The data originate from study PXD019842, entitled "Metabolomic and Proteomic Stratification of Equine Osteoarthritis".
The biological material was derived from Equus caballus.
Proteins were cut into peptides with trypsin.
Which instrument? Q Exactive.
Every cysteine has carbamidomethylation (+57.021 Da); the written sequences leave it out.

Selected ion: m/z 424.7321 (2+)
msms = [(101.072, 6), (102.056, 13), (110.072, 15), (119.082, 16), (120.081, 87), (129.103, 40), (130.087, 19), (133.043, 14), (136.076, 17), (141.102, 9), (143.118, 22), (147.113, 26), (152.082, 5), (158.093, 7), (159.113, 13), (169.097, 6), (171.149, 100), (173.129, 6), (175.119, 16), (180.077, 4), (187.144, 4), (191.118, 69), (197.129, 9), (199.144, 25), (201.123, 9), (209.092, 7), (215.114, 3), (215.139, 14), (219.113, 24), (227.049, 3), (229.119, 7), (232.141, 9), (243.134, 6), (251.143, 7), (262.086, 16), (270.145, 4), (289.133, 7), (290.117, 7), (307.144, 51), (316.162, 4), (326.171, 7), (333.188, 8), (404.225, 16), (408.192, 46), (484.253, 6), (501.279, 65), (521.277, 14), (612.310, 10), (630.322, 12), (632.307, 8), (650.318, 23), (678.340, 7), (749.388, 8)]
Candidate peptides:
  VVEITCK - 99%
Modified residues: only the fixed ones; Molecular formula: C36H65N9O12S; Monoisotopic mass: 847.4473 Da; Bonds covered: 6 of 6; Protein match: Complement C1s subcomponent (C1S, A0A9L0SXE9); Measured neutral mass: 847.450 Da; Specificity: one end was not made by the enzyme
Fragment assignments:
102.06  Imm-E
129.10  y1-H2O+
130.09  y1-NH3+
133.04  Imm-C(cam)
147.11  y1+
171.15  a2+
199.14  b2+
289.13  y2-H2O+
290.12  y2-NH3+
307.14  y2+
408.19  y3+
521.28  y4+
632.31  y5-H2O+
650.32  y5+
749.39  y6+